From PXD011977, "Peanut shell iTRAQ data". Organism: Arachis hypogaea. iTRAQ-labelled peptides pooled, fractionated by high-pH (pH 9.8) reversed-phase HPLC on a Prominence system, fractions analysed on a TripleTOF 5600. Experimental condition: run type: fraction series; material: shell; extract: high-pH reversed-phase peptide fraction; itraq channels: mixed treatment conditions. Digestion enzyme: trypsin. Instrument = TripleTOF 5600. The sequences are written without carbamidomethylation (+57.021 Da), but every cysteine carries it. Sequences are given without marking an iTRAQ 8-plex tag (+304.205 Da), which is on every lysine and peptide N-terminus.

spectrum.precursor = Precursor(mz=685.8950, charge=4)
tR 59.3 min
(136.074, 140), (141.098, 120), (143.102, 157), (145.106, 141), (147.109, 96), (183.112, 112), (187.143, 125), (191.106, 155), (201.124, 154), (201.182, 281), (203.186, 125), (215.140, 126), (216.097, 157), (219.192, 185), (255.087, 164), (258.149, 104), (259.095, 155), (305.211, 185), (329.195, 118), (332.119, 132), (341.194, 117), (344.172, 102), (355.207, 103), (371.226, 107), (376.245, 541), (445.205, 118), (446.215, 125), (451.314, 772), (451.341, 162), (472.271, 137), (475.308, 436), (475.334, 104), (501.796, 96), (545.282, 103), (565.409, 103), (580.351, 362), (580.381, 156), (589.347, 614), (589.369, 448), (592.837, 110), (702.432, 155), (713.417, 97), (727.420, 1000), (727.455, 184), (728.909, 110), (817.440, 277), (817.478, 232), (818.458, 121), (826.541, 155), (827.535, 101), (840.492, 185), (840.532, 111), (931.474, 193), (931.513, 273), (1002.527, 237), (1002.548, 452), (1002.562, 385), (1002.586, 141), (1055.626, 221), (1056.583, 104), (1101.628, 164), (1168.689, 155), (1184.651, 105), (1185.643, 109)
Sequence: AVNIDNAVTLTGVISQIFEK (99%)
Modified residues: only the fixed ones
Precursor mass error: -4.5 ppm
Matched intensity: 40%
Precursor neutral mass: 2739.551 Da
Order taken from the database: V2-N3, T9-L10, T11-V13, I14-I17
Fragment assignments: 305.211 -> whole tag; 355.207 -> y3-18^2; 371.226 -> internal LTGV; 376.245 -> b1; 451.314 -> y1; 580.351 -> y2; 589.369 -> b3; 702.432 -> b4; 713.417 -> y10^2; 727.420 -> y3; 817.478 -> b5; 931.513 -> b6; 1002.548 -> b7; 1101.628 -> b8; 1168.689 -> y7; 1184.651 -> b9-18; 1185.643 -> b9-17